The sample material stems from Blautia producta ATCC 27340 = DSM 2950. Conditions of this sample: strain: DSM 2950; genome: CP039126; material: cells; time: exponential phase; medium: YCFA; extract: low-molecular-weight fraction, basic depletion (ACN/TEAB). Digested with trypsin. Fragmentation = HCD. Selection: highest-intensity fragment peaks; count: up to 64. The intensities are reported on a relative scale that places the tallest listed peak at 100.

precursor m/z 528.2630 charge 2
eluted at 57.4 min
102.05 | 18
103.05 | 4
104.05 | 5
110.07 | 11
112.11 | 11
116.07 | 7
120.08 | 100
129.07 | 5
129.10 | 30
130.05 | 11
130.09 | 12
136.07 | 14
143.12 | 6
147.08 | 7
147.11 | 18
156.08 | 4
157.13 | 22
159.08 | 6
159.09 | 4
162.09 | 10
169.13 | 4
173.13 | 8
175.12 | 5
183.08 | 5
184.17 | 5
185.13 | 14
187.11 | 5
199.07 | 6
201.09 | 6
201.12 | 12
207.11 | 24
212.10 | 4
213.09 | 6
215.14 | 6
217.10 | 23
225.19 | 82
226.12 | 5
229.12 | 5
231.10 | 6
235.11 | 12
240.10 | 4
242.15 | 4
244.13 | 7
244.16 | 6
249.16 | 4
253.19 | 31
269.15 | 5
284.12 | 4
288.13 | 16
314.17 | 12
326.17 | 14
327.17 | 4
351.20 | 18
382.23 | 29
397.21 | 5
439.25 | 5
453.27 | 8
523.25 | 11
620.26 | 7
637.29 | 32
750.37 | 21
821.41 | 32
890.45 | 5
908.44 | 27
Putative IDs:
#1 FSAINGDGFK: 0.99
Mods: none
Formula: C48H70N12O15
Intensity explained: 50%
Source protein: Cold-shock protein (GXM18_07700, A0ABX6J5K1)
Residues: 30-39
Assigned peaks: 120.08 = F immonium, 129.10 = y1-18, 130.09 = y1-17, 147.11 = y1, 157.13 = int AI-28, 159.08 = int SA, 185.13 = int AI, 207.11 = a2, 217.10 = b2-18, 235.11 = b2, 288.13 = b3-18, 351.20 = y3, 523.25 = y5, 620.26 = y6-17, 637.29 = y6, 750.37 = y7, 821.41 = y8, 908.44 = y9